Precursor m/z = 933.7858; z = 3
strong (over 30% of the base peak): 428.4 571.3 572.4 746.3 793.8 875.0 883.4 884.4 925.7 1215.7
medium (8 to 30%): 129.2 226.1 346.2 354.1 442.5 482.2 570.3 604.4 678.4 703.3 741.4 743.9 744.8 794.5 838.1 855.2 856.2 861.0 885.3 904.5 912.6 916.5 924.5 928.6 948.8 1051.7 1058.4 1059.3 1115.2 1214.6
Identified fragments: 346.2 y4; 571.3 y6; 741.4 y8; 904.5 y9; 1214.6 y11; 746.3 b6; 883.4 b7; 442.5 b7++; 793.8 b14++; 948.8 b16++; 1058.4 b18++; 1115.2 b19++; 838.1 b22+++; 743.9 b13++ or b19+++; 875.0 b15++ or y16++; 572.4 y6 isotope; 884.4 b7 isotope
Top hit: YSRDSHHPASSFNVYFYGIPQGAKA, 90%
Precursor error: +5.5 ppm | Matched intensity: 52% | Bonds covered: 9 of 24 | Order taken from the database: Y1-H6, P8-V14, Y15-F16, P20-Q21, A23-A25

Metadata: The sample was prepared from Sus scrofa domesticus. The study asks which proteins in seminal plasma extracellular vesicles relate to sperm motility in boars. Eight Duroc boars were split into high and low sperm motility groups (four each), and vesicle proteomes were compared by label-free LC-MS/MS alongside whole-transcriptome sequencing. The sample: strain: Duroc; material: seminal plasma extracellular vesicles; method: nano-LC C18, Orbitrap Fusion Lumos, positive mode, data-dependent acquisition. Protein digestion was performed with trypsin. Fragmentation by HCD. MS2 resolution: low (0.5 m/z tolerance).